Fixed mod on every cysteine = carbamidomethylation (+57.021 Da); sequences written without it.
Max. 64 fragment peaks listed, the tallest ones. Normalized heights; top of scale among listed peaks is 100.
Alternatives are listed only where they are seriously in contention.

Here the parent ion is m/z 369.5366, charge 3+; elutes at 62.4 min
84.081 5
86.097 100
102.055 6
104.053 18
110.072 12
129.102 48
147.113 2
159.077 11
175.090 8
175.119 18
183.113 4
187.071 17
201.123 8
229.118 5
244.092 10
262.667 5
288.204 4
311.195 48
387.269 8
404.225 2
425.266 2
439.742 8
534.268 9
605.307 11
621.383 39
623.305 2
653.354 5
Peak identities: y(1) = 175.119, y(2) = 288.204, y(3) = 387.269, y(4)++ = 262.667, y(5) = 621.383, y(5)++ = 311.195, y(7)++ = 404.225, y(8)++ = 439.742, b(2) = 229.118, a(2) = 201.123, internal DA-CO = 159.077, internal DA = 187.071, internal DAG = 244.092, L/I immonium = 86.097, E immonium = 102.055, H immonium = 110.072
Proposed peptides: {"LDAGEPHVIR": "99%"}
Modified residues: none
Theoretical neutral mass: 1105.5880 Da
Precursor mass error: -0.0 ppm
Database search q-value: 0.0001
Neutral mass: 1105.588 Da
Order taken from the database: L1-D2, G4-E5

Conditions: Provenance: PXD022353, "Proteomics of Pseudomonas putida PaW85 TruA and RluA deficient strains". The biological material was derived from Pseudomonas putida KT2440. The sample: strain: PaW85 (KT2440 isogenic); material: whole cells; genotype: truA deletion; medium: M9 glucose + casamino acids; time: mid-log phase. Proteins were subjected to digestion with trypsin. These spectra were measured on LTQ Orbitrap XL.